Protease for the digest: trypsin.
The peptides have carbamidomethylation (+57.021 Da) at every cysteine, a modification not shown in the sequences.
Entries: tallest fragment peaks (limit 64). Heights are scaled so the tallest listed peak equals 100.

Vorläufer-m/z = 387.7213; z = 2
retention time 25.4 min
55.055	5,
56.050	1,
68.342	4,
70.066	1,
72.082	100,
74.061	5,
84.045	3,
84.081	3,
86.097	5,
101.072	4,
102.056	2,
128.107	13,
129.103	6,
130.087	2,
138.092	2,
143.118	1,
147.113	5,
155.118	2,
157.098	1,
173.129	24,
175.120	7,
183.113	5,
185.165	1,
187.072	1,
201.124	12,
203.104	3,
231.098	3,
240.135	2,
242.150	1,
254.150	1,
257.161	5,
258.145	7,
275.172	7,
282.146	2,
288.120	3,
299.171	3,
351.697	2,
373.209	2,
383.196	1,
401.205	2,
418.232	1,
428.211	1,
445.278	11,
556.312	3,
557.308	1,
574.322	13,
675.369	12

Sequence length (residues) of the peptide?
Length: 7 residues.

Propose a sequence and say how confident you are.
{"VTEGLQK": "99%"}

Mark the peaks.
147.113 -> y1+, 275.172 -> y2+, 445.278 -> y4+, 574.322 -> y5+, 675.369 -> y6+, 201.124 -> b2+, 129.103 -> y1-H2O+, 130.087 -> y1-NH3+, 257.161 -> y2-H2O+, 258.145 -> y2-NH3+, 556.312 -> y5-H2O+, 183.113 -> b2-H2O+, 173.129 -> a2+, 187.072 -> internal EG, 203.104 -> internal TE-CO, 231.098 -> internal TE, 242.150 -> internal LQ, 288.120 -> internal TEG, 299.171 -> internal GLQ, 401.205 -> internal TEGL, 72.082 -> immonium V, 74.061 -> immonium T, 84.045 -> immonium E-H2O, 84.081 -> immonium K-NH3, 86.097 -> immonium L/I, 101.072 -> immonium Q, 102.056 -> immonium E

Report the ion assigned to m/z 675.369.
The ion y6+ accounts for m/z 675.369: the last 6 residues (TEGLQK), charge 1+.

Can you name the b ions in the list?
b2.